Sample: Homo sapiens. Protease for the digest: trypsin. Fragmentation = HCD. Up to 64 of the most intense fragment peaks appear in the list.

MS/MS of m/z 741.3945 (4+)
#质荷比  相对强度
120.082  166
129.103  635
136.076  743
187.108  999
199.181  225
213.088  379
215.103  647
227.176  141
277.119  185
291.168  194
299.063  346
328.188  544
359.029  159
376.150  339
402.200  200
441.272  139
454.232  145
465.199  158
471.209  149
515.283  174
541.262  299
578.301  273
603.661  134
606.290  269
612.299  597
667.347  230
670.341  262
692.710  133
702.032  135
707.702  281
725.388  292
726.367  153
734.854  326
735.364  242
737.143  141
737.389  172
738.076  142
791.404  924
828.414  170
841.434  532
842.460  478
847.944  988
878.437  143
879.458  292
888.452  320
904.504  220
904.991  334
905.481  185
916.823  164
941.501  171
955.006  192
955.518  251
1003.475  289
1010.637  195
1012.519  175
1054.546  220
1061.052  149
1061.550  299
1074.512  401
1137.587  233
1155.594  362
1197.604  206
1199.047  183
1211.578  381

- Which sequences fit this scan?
  DVIIKSDAPDTLLLEKHADYIASYGSK
Confidence: 99%

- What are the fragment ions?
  {"a2": 187.108, "y15++": 847.944, "y14++": 791.404, "imm Y": 136.076, "b2": 215.103, "y1-H2O": 129.103, "y6": 612.299, "b3": 328.188, "y23+++": 841.434, "b8": 842.460, "y10": 1074.512, "y11": 1211.578, "PD internal": 213.088, "b11": 1155.594, "y13++": 734.854, "y8": 888.452, "y5": 541.262, "y19++ 13C": 1061.550, "y7": 725.388, "y9": 1003.475, "y19+++": 707.702, "b11++": 578.301, "y11++": 606.290, "y12++": 670.341, "b11-H2O": 1137.587, "II-CO internal": 199.181, "b10": 1054.546, "y22++": 1197.604, "KSDA internal": 402.200, "y3": 291.168, "y17++": 955.006, "y18++": 1012.519, "prec-NH3++++ 13C": 737.389, "y25+++": 916.823, "y19++": 1061.052, "y4": 454.232, "II internal": 227.176, "prec-NH3++++": 737.143, "b4": 441.272}

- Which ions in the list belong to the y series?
  y3, y4, y5, y6, y7, y8, y9, y10, y11, y12, y13, y14, y15, y17, y18, y19, y22, y23 and y25.

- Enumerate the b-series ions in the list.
  b2, b3, b4, b8, b10 and b11.

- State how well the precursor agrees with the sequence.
  Theory gives m/z 741.3907; the error is then +5.2 ppm.